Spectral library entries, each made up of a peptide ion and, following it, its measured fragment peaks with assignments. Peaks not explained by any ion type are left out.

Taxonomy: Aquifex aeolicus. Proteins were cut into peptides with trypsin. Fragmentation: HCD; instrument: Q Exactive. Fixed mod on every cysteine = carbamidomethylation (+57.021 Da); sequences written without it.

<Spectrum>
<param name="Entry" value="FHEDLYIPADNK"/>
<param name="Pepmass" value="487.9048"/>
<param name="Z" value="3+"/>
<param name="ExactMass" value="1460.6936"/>
<peaks>
  <p mz="169.097" intensity="0.05" ion="internal PA"/>
  <p mz="183.150" intensity="0.04" ion="internal IP-28"/>
  <p mz="211.145" intensity="0.03" ion="internal IP"/>
  <p mz="244.129" intensity="0.05" ion="y(2)-17"/>
  <p mz="257.139" intensity="0.02" ion="a(2)"/>
  <p mz="261.156" intensity="0.25" ion="y(2)"/>
  <p mz="267.109" intensity="0.03" ion="internal HE"/>
  <p mz="272.640" intensity="0.30" ion="y(5)^2"/>
  <p mz="284.124" intensity="0.20" ion="internal PAD"/>
  <p mz="285.134" intensity="0.15" ion="b(2)"/>
  <p mz="358.163" intensity="0.03" ion="internal EDL"/>
  <p mz="359.157" intensity="0.02" ion="y(3)-17"/>
  <p mz="364.126" intensity="0.02" ion="internal HED-18"/>
  <p mz="376.183" intensity="0.11" ion="y(3)"/>
  <p mz="382.136" intensity="0.08" ion="internal HED"/>
  <p mz="394.172" intensity="0.02" ion="b(6)-18^2"/>
  <p mz="398.166" intensity="0.09" ion="internal PADN"/>
  <p mz="403.179" intensity="0.02" ion="b(6)^2"/>
  <p mz="414.178" intensity="0.05" ion="b(3)"/>
  <p mz="430.196" intensity="0.02" ion="y(4)-17"/>
  <p mz="447.220" intensity="0.16" ion="y(4)"/>
  <p mz="495.219" intensity="0.04" ion="internal HEDL"/>
  <p mz="526.267" intensity="0.05" ion="y(5)-18"/>
  <p mz="527.247" intensity="0.07" ion="y(5)-17"/>
  <p mz="529.204" intensity="0.18" ion="b(4)"/>
  <p mz="544.273" intensity="1.00" ion="y(5)"/>
  <p mz="614.292" intensity="0.13" ion="a(5)"/>
  <p mz="642.289" intensity="0.41" ion="b(5)"/>
  <p mz="657.357" intensity="0.03" ion="y(6)"/>
  <p mz="777.357" intensity="0.17" ion="a(6)"/>
  <p mz="787.348" intensity="0.03" ion="b(6)-18"/>
  <p mz="805.351" intensity="0.56" ion="b(6)"/>
  <p mz="918.435" intensity="0.03" ion="b(7)"/>
</peaks>
</Spectrum>
Posterior probability: 0.99

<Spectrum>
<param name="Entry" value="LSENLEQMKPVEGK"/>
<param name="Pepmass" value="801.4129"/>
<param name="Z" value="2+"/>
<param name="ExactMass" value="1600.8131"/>
<peaks>
  <p mz="204.134" intensity="0.58" ion="y(2)"/>
  <p mz="333.178" intensity="0.32" ion="y(3)"/>
  <p mz="444.211" intensity="0.50" ion="b(4)"/>
  <p mz="529.297" intensity="1.00" ion="y(5)"/>
  <p mz="744.869" intensity="0.40" ion="y(13)^2"/>
  <p mz="788.444" intensity="0.41" ion="y(7)"/>
  <p mz="916.508" intensity="0.36" ion="y(8)"/>
  <p mz="1045.522" intensity="0.55" ion="y(9)"/>
  <p mz="1269.635" intensity="0.37" ion="b(11)"/>
</peaks>
</Spectrum>
Posterior probability: 0.99

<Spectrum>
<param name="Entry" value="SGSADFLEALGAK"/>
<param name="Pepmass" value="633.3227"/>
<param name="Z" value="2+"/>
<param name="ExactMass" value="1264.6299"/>
<peaks>
  <p mz="157.134" intensity="0.21" ion="internal AL-28"/>
  <p mz="159.077" intensity="0.19" ion="internal SA"/>
  <p mz="171.113" intensity="0.08" ion="internal LG"/>
  <p mz="185.129" intensity="0.30" ion="internal AL"/>
  <p mz="187.071" intensity="0.10" ion="internal AD"/>
  <p mz="201.123" intensity="0.21" ion="y(2)-17"/>
  <p mz="204.098" intensity="0.10" ion="a(3)"/>
  <p mz="214.082" intensity="0.56" ion="b(3)-18"/>
  <p mz="215.139" intensity="0.09" ion="internal LE-28"/>
  <p mz="218.150" intensity="0.08" ion="y(2)"/>
  <p mz="232.093" intensity="0.42" ion="b(3)"/>
  <p mz="235.108" intensity="0.08" ion="internal DF-28"/>
  <p mz="243.133" intensity="0.09" ion="internal LE"/>
  <p mz="256.092" intensity="0.09" ion="internal SAD-18"/>
  <p mz="258.145" intensity="0.07" ion="y(3)-17"/>
  <p mz="261.158" intensity="0.09" ion="internal FL"/>
  <p mz="263.100" intensity="0.09" ion="internal DF"/>
  <p mz="274.103" intensity="0.26" ion="internal SAD"/>
  <p mz="275.171" intensity="0.44" ion="y(3)"/>
  <p mz="285.119" intensity="0.24" ion="b(4)-18"/>
  <p mz="314.170" intensity="0.10" ion="internal LEA"/>
  <p mz="331.125" intensity="0.07" ion="internal GSAD"/>
  <p mz="376.187" intensity="0.07" ion="internal DFL"/>
  <p mz="388.256" intensity="0.31" ion="y(4)"/>
  <p mz="400.144" intensity="0.21" ion="b(5)-18"/>
  <p mz="418.156" intensity="0.11" ion="b(5)"/>
  <p mz="459.293" intensity="0.38" ion="y(5)"/>
  <p mz="461.240" intensity="0.07" ion="internal FLEA"/>
  <p mz="588.338" intensity="0.62" ion="y(6)"/>
  <p mz="660.293" intensity="0.08" ion="b(7)-18"/>
  <p mz="678.309" intensity="0.08" ion="b(7)"/>
  <p mz="701.420" intensity="0.97" ion="y(7)"/>
  <p mz="848.488" intensity="0.81" ion="y(8)"/>
  <p mz="963.513" intensity="1.00" ion="y(9)"/>
  <p mz="1016.533" intensity="0.14" ion="y(10)-18"/>
  <p mz="1034.550" intensity="0.53" ion="y(10)"/>
  <p mz="1121.580" intensity="0.17" ion="y(11)"/>
</peaks>
</Spectrum>
Posterior probability: 0.99